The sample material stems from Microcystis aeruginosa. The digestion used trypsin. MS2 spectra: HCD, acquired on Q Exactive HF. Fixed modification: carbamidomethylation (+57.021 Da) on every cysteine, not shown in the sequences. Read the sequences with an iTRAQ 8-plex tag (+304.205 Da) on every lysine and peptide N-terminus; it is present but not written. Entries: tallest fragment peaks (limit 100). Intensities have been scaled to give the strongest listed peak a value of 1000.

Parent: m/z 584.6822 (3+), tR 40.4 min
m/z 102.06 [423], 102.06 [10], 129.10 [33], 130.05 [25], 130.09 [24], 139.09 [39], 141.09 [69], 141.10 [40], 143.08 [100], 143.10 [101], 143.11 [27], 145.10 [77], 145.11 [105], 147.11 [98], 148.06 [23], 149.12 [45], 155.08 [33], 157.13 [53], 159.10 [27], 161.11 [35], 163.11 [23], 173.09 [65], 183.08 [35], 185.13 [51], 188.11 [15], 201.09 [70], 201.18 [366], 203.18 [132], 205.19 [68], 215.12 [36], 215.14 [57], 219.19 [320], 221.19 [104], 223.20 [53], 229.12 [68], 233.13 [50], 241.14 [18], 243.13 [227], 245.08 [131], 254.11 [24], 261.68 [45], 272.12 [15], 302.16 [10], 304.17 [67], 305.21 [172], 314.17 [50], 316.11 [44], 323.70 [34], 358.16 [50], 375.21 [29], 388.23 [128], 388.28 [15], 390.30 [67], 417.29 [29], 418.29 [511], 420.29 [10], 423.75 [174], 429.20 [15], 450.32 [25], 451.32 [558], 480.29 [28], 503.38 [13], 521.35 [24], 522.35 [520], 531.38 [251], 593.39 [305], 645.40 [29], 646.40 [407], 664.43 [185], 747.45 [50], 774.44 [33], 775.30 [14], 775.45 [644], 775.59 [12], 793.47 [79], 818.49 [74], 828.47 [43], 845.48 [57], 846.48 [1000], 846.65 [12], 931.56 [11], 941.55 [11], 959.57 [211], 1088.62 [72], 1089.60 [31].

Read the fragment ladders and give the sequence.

The uncharged mass of the precursor at m/z 584.6822 (3+) is 1751.025 Da.

Beginning at water plus a proton (19.018), read the y ions from the C-terminus:
y1 451.32: +432.30 = K(+304.21)
y2 522.35: +71.03 = A
y3 593.39: +71.04 = A
y4 664.43: +71.04 = A
y5 793.47: +129.04 = E
Beyond the last y ion, up to the whole peptide (MH+): 958.56 = a gap that this step does not resolve

The b-ion series, read from the N-terminus, with a start of 1.007 (one proton):
b1 418.29: +417.28 = L/I with the terminal +304.21
b2 531.38: +113.09 = L/I
b3 646.40: +115.02 = D
b4 775.45: +129.05 = E
b5 846.48: +71.03 = A
b6 959.57: +113.09 = L/I
b7 1088.62: +129.05 = E

Peptide matched to the spectrum: ILDEALEAAAK, computed mass 1751.029 Da. The mass differences alone cannot distinguish L from I.

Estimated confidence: almost certain
Fragment assignments: 451.32 y1+, 522.35 y2+, 261.68 y2++, 593.39 y3+, 664.43 y4+, 793.47 y5+, 418.29 b1+, 531.38 b2+, 646.40 b3+, 775.45 b4+, 846.48 b5+, 959.57 b6+, 1088.62 b7+, 388.23 y5-H2O++, 480.29 y7-H2O++, 1089.60 y8-NH3+, 828.47 b5-H2O+, 941.55 b6-H2O+, 390.30 a1+, 503.38 a2+, 747.45 a4+, 818.49 a5+, 143.08 int(AA), 157.13 int(AL-CO), 173.09 int(EA-CO), 183.08 int(EA-H2O), 185.13 int(AL), 201.09 int(EA), 215.14 int(LE-CO), 229.12 int(LD), 243.13 int(LE), 245.08 int(DE), 254.11 int(EAA-H2O), 272.12 int(EAA), 314.17 int(EAL), 316.11 int(DEA), 358.16 int(LDE), 102.06 imm. E, 305.21 intact tag